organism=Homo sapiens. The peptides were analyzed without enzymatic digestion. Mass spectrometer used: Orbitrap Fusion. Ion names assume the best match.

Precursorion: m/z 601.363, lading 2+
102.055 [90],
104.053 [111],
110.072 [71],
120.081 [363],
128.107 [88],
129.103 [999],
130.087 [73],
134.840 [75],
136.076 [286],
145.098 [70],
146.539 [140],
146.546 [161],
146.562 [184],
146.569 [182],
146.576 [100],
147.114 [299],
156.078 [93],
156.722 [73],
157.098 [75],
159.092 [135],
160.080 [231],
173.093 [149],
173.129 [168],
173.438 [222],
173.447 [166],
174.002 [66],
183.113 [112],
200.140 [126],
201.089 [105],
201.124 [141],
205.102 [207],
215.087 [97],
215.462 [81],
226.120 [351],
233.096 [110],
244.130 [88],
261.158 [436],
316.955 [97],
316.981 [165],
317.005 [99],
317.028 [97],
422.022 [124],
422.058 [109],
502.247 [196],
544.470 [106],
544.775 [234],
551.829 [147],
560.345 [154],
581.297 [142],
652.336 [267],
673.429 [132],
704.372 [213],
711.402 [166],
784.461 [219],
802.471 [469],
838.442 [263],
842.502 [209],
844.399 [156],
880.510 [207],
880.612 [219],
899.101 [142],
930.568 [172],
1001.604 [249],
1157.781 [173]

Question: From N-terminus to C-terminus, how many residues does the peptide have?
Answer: A total of 11 residues.

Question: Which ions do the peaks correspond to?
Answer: 147.114 y1 | 261.158 y2 | 560.345 y5 | 673.429 y6 | 802.471 y7 | 930.568 y8 | 1001.604 y9 | 551.829 y10²⁺ | 201.124 b2 | 842.502 b8 | 129.103 y1-H2O | 130.087 y1-NH3 | 244.130 y2-NH3 | 784.461 y7-H2O | 183.113 b2-H2O | 711.402 b7-H2O | 173.129 a2 | 102.055 imm(E)

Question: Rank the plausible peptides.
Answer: VTAKELSLVNK
Est. probability: 0.99

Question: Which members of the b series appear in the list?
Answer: b2 and b8.

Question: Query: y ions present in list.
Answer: y1, y2, y5, y6, y7, y8, y9 and y10.

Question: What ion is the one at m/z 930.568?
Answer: m/z 930.568 is identified as y8, representing the last 8 residues (KELSLVNK), charge 1+.